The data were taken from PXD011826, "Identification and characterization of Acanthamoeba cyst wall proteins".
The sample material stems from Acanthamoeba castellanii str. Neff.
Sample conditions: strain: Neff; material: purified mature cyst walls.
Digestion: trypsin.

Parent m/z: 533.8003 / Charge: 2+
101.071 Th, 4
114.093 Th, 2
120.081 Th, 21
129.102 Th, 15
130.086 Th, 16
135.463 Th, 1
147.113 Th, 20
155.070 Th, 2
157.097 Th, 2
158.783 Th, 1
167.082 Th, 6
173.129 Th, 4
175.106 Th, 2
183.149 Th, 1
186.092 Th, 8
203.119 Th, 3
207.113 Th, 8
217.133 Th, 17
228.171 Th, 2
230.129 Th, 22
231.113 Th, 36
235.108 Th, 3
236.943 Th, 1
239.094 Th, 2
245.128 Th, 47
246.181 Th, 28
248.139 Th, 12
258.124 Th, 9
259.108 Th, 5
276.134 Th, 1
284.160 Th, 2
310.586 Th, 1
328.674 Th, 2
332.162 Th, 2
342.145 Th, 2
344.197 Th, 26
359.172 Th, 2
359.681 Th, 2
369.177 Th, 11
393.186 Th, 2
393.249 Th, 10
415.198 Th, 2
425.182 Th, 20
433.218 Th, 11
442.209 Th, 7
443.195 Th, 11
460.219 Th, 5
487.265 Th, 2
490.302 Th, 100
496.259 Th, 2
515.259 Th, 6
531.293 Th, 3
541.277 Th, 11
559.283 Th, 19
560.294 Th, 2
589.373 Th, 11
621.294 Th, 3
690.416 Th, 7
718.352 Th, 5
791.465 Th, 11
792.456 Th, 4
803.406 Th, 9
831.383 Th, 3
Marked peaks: 147.11: y1 +K, 246.18: y2 +V, 393.25: y3 +F, 490.30: y4 +P, 589.37: y5 +V, 690.42: y6 +T, 791.47: y7 +T, 276.13: b2 +QF, 129.10: y1-18, 130.09: y1-17, 228.17: y2-18, 258.12: b2-18, 259.11: b2-17, 359.17: b3-18, 460.22: b4-18, 559.28: b5-18, 803.41: b7-18, 101.07: a1, 248.14: a2, 217.13: internal PF-28, 245.13: internal PF, 344.20: internal VPF, 120.08: immonium F
Plausible peptides:
1. QFTTVPFVK	0.99
Modified residues: none | Formula: C52H79N11O13 | Calculated mass: 1065.5859 Da | Precursor error: +0.2 ppm | Matched intensity: 64% | Protein: UTP--glucose-1-phosphate uridylyltransferase (ACA1_036900, L8H358) | Protein positions: 428-436 | Species: Acanthamoeba castellanii | Residues the ladder does not order: Q1-F2